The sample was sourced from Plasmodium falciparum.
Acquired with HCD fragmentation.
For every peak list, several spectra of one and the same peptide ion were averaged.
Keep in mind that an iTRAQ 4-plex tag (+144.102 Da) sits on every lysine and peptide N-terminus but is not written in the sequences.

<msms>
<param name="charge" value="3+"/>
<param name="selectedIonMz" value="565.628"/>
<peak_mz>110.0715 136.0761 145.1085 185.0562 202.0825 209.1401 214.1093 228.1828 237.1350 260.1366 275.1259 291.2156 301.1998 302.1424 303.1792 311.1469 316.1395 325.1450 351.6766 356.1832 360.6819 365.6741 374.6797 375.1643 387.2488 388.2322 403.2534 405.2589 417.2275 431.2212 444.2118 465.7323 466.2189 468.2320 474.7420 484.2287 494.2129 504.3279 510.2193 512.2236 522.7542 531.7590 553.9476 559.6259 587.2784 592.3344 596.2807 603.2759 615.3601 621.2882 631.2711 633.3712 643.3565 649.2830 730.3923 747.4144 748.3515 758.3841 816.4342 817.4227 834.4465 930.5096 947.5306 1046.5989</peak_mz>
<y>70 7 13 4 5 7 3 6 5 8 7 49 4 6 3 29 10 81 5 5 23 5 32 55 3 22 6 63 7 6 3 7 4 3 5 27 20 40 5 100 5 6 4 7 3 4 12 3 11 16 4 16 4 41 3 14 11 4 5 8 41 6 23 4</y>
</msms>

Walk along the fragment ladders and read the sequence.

Precursor m/z = 565.628, charge = 3+, neutral mass = 1693.862 Da.

Reading from the C-terminal end, the y series starts at water plus a proton (19.018):
y1 291.2156: +272.1978 = K(+144.10)
y2 405.2589: +114.0433 = N
y3 504.3279: +99.0690 = V
y4 633.3712: +129.0433 = E
y5 747.4144: +114.0432 = N
y6 834.4465: +87.0321 = S
y7 947.5306: +113.0841 = L/I
y8 1046.5989: +99.0683 = V
MH+ - last y ion: 648.27 = unidentified residues

Reading from the N-terminal end, the b series starts at a proton (1.007):
b1 260.1366: +259.1293 = D with the terminal +144.10
b2 375.1643: +115.0277 = D
b3 512.2236: +137.0593 = H
b4 649.2830: +137.0594 = H
b5 748.3515: +99.0685 = V

Peptide: DDHHVISNEVNK | calculated mass: 1693.863 Da. Caveat: nothing in these steps tells L from I.

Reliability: 99%
Assignments: immonium H (110.07), intact tag (145.11), SN internal (202.08), HV-CO internal (209.14), HV internal (237.14), b1 (260.14), HH internal (275.13), y1 (291.22), b4-H2O++ (316.14), b4++ (325.15), b5-H2O++ (365.67), b5++ (374.68), b2 (375.16), y2-H2O (387.25), y2-NH3 (388.23), y2 (405.26), b6++ (431.22), ISNE internal (444.21), b7-H2O++ (465.73), b7++ (474.74), a3 (484.23), b3-H2O (494.21), y3 (504.33), b3 (512.22), b8-H2O++ (522.75), b8++ (531.76), p-H2O+++ (559.63), b9-H2O++ (587.28), y9++ (592.33), b9++ (596.28), y4-H2O (615.36), a4 (621.29), b4-H2O (631.27), y4 (633.37), b4 (649.28), y5-NH3 (730.39), y5 (747.41), b5 (748.35), y6-H2O (816.43), y6-NH3 (817.42), y6 (834.45), y7-NH3 (930.51), y7 (947.53), y8 (1046.60)